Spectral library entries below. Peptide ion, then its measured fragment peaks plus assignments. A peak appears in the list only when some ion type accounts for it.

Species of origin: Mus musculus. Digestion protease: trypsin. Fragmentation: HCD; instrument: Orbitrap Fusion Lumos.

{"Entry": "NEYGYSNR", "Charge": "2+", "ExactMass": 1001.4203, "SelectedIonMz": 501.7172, "mz_values": [102.055, 136.075, 175.118, 216.097, 226.081, 244.093, 376.194, 539.253, 596.276, 759.338], "intensity_values": [787, 3184, 1463, 3829, 1615, 3117, 1875, 1123, 7580, 10000], "ann": ["immonium E", "immonium Y", "y1", "a2", "b2-H2O", "b2", "y3", "y4", "y5", "y6"]}
Confidence: almost certain

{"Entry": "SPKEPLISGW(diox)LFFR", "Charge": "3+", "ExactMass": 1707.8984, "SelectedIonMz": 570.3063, "mz_values": [145.061, 157.097, 173.128, 175.118, 183.149, 201.123, 211.143, 226.154, 240.133, 258.145, 270.144, 276.098, 295.178, 322.188, 326.686, 363.130, 442.229, 468.283, 469.258, 472.735, 476.214, 539.281, 582.343, 624.369, 652.367, 747.436, 765.447, 783.383, 800.411, 857.427, 944.460, 1057.550], "intensity_values": [321, 363, 253, 1046, 255, 497, 262, 321, 287, 309, 641, 279, 254, 1392, 257, 1073, 1603, 676, 3076, 364, 369, 1371, 2717, 467, 8965, 535, 1862, 1147, 1329, 4294, 10000, 1287], "ann": ["internal SG", "b3(2+)", "internal IS-CO", "y1", "internal PL-CO", "internal IS", "internal PL", "internal PK", "internal KE-H2O", "internal KE", "b5(2+)", "internal GW(diox)", "b3-H2O", "y2", "b6(2+)", "internal SGW(diox)", "b4", "internal KEPL", "y3", "y7(2+)", "internal ISGW(diox)", "b5", "y4", "a6", "b6", "b7-H2O", "b7", "y5-NH3", "y5", "y6", "y7", "y8"]}
Confidence: highly likely